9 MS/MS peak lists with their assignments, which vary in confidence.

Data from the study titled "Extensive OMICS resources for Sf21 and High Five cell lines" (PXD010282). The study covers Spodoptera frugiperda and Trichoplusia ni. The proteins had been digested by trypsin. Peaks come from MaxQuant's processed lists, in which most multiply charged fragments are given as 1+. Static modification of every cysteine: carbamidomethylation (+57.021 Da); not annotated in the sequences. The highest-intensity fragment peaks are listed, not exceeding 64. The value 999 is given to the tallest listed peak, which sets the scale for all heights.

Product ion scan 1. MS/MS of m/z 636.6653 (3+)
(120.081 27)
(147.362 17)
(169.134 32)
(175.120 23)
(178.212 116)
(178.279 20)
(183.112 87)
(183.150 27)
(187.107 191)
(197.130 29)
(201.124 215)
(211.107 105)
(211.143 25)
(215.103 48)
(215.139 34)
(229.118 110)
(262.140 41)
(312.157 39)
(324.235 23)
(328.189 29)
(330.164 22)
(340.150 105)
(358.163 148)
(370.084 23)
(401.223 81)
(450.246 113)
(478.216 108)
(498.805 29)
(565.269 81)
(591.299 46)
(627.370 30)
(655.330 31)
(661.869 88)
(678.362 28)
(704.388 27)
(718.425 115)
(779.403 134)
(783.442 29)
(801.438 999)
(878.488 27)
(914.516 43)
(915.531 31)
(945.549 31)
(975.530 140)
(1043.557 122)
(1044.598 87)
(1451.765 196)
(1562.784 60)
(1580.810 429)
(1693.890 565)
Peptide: DVLEEYYGRPLVLADR (0.90)
Fragment assignments:
- 175.120: y1
- 187.107: a2
- 215.103: b2
- 328.189: b3
- 498.805: y9(2+)
- 661.869: y11(2+)
- 1451.765: y12
- 1562.784: y13-H2O
- 1580.810: y13
- 1693.890: y14

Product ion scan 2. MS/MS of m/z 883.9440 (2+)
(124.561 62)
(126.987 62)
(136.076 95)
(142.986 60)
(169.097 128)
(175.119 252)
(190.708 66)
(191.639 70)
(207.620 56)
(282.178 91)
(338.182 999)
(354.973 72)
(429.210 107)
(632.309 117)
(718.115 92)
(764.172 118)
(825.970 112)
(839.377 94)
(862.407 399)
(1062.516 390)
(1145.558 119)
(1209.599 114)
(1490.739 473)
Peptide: YLPALM(ox)SLMVDDQVR (0.90)
Fragment assignments:
- 136.076: immonium Y
- 169.097: int. PA
- 175.119: y1
- 632.309: y5
- 862.407: y7
- 1062.516: y9
- 1145.558: y10-CH4SO
- 1490.739: y13

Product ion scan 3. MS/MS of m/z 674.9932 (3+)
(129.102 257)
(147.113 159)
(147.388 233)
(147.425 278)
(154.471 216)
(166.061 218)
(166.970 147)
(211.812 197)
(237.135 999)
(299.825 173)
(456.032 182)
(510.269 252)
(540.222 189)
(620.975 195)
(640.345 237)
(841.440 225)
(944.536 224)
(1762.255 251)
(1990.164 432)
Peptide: VHNDM(ox)NHTNLIQINSEK (0.60)
Fragment assignments:
- 129.102: y1-H2O
- 147.113: y1
- 237.135: b2
- 540.222: b9(2+)
- 640.345: y11-NH3(2+)
- 944.536: y8

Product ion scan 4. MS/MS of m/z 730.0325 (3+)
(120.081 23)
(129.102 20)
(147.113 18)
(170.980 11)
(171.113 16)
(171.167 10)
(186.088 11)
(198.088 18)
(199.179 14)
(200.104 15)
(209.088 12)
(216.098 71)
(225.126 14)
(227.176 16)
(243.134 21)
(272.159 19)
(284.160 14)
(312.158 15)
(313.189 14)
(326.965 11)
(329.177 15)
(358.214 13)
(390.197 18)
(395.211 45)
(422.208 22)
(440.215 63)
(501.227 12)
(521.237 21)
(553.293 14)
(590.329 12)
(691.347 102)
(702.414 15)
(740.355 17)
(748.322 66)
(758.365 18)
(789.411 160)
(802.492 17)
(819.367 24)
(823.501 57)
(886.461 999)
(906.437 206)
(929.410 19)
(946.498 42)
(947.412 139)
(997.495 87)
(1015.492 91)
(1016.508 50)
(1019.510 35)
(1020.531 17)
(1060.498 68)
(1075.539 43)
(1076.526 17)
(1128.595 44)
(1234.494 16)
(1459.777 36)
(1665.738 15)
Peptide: LSMDSDVAQIIEPPTSTQQK (0.90)
Fragment assignments:
- 129.102: y1-H2O
- 147.113: y1
- 171.113: int. VA
- 199.179: int. II-CO
- 200.104: int. AQ
- 227.176: int. II
- 243.134: int. IE
- 313.189: int. AQI
- 395.211: y7(2+)
- 748.322: b7
- 789.411: y7
- 819.367: b8
- 886.461: y8
- 929.410: b9-H2O
- 947.412: b9
- 997.495: y9-H2O
- 1015.492: y9
- 1060.498: b10
- 1128.595: y10

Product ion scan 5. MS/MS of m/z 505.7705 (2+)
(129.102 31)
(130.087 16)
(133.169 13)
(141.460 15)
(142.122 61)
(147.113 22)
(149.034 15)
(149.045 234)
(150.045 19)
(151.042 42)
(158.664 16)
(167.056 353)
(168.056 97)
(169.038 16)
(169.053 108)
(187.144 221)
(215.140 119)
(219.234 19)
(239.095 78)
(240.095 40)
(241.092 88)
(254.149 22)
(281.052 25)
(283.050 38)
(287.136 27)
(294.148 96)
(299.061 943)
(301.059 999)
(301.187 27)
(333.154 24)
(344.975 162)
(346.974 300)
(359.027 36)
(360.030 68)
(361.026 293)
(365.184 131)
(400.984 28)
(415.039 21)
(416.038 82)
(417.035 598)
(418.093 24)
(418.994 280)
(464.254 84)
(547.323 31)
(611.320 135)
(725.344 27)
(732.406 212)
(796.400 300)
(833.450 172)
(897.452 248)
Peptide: ITGQFVAM(ox)K (0.99)
Fragment assignments:
- 129.102: y1-H2O
- 130.087: y1-NH3
- 147.113: y1
- 187.144: a2
- 215.140: b2
- 254.149: b3-H2O
- 294.148: y2
- 301.187: y3-CH4SO
- 365.184: y3
- 464.254: y4
- 547.323: y5-CH4SO
- 611.320: y5
- 732.406: y7-CH4SO
- 796.400: y7
- 833.450: y8-CH4SO
- 897.452: y8

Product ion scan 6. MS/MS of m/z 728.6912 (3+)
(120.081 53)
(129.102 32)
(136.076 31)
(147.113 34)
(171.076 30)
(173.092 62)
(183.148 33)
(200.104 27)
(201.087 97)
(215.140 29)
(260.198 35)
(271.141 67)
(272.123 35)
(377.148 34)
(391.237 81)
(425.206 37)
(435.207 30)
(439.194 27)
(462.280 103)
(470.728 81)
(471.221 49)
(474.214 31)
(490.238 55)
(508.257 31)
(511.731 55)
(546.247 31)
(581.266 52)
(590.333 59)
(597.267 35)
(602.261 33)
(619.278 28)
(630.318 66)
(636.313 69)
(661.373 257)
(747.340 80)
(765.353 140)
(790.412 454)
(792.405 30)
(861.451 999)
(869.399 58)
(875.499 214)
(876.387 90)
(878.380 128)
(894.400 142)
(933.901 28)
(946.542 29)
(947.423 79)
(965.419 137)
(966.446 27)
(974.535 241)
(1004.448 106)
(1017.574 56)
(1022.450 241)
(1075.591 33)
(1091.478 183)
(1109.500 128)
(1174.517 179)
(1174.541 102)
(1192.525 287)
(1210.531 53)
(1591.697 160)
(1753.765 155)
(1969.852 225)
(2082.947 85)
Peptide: EAAVHQEEAGSTLAEAQAMLK (0.99)
Fragment assignments:
- 129.102: y1-H2O
- 147.113: y1
- 173.092: a2
- 200.104: int. AQ
- 201.087: b2
- 215.140: int. TL
- 260.198: y2
- 271.141: int. AQA
- 272.123: b3
- 391.237: y3
- 439.194: b8-NH3(2+)
- 462.280: y4
- 474.214: b9-H2O(2+)
- 490.238: b5-H2O
- 508.257: b5
- 511.731: b10(2+)
- 546.247: b11-H2O(2+)
- 590.333: y5
- 597.267: b12-NH3(2+)
- 619.278: b6-NH3
- 636.313: b6
- 661.373: y6
- 747.340: b7-H2O
- 765.353: b7
- 790.412: y7
- 861.451: y8
- 876.387: b8-H2O
- 894.400: b8
- 947.423: b9-H2O
- 965.419: b9
- 974.535: y9
- 1004.448: b10-H2O
- 1022.450: b10
- 1075.591: y10
- 1091.478: b11-H2O
- 1109.500: b11
- 1192.525: b12-H2O
- 1210.531: b12

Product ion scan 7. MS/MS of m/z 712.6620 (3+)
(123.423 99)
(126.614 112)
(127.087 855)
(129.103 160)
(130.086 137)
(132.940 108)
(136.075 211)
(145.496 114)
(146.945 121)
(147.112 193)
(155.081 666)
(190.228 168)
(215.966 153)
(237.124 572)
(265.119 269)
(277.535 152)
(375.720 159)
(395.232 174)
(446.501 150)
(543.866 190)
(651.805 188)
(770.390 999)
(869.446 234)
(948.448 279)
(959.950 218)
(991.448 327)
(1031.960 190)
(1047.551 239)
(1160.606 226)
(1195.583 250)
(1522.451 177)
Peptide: GPSSESMHIGHM(ox)VPFMFTK (0.50); GPSSESM(ox)HIGHMVPFMFTK (0.40)
Fragment assignments, taking the likeliest candidate:
- 127.087: a2
- 129.103: y1-H2O
- 130.086: y1-NH3
- 147.112: y1
- 155.081: b2
- 395.232: y3
- 770.390: y6
- 991.448: y17(2+)

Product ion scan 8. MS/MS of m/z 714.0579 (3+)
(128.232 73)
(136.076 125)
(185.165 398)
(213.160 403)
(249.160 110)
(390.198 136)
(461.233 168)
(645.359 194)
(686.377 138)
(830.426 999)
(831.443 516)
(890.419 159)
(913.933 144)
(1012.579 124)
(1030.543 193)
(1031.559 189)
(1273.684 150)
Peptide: IVTAANPTVATASLGQALANEK (0.90)
Fragment assignments:
- 185.165: a2
- 213.160: b2
- 390.198: y3
- 461.233: y4
- 645.359: y6
- 830.426: y8
- 1030.543: y10
- 1273.684: y13

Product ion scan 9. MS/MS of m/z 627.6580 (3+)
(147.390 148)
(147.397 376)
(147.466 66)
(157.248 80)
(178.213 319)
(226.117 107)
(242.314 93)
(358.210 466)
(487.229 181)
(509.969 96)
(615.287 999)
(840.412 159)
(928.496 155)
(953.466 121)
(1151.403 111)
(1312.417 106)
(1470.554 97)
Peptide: RTNDQPQINTNVAAPNK (0.90)
Fragment assignments:
- 358.210: y3
- 487.229: b4
- 615.287: b5
- 840.412: b7
- 928.496: y9
- 953.466: b8